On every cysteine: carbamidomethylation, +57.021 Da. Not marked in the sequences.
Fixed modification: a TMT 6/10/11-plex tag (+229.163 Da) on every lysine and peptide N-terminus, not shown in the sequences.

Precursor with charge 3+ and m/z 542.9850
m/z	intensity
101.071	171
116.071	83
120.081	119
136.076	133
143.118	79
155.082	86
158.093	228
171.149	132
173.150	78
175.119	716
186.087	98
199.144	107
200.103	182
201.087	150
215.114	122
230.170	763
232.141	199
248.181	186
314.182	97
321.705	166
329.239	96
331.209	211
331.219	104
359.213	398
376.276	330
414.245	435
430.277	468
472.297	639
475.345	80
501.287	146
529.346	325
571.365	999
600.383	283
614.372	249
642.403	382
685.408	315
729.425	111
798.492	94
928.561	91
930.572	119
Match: ELVAQGAEAVVVGR
Chance of being right: 99%
Modified residues: only the fixed ones | Precursor mass error: +1.7 ppm | Share of listed intensity explained: 70% | Residues the ladder does not order: Q5-A7
Ion assignments: 175.119 = y1; 232.141 = y2; 331.209 = y3; 430.277 = y4; 529.346 = y5; 600.383 = y6; 729.425 = y7; 359.213 = b1; 472.297 = b2; 571.365 = b3; 642.403 = b4; 158.093 = y1-NH3; 215.114 = y2-NH3; 314.182 = y3-NH3; 331.219 = a1; 171.149 = int(VV-CO); 186.087 = int(QG); 199.144 = int(VV); 200.103 = int(AQ); 201.087 = int(AE); 101.071 = Q immonium; 230.170 = tag ion

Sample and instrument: Biological source: Emiliania huxleyi. enzyme=trypsin. Spectra were acquired by HCD fragmentation; the instrument was Q Exactive HF.